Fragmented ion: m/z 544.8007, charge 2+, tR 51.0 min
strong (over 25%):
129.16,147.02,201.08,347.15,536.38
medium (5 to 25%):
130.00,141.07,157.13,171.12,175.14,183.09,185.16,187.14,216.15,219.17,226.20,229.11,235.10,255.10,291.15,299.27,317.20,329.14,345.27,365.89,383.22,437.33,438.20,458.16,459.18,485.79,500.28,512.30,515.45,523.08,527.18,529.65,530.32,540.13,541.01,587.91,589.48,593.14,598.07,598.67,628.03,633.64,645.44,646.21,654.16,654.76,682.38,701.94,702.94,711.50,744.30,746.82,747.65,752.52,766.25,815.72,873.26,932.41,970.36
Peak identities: none
Candidates: no reliable match

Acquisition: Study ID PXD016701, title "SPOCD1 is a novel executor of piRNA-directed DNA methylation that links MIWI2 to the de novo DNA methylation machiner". The biological material was derived from Mus musculus. The sample: material: foetal testis; time: embryonic day 16.5; genotype: Spocd1 HA-tagged (Spocd1HA/+); treatment: benzonase; extract: anti-HA immunoprecipitation. Proteins were digested with trypsin. Recorded with HCD fragmentation (instrument: Orbitrap Fusion Lumos). The fragment scans are low resolution (about ±0.5 m/z).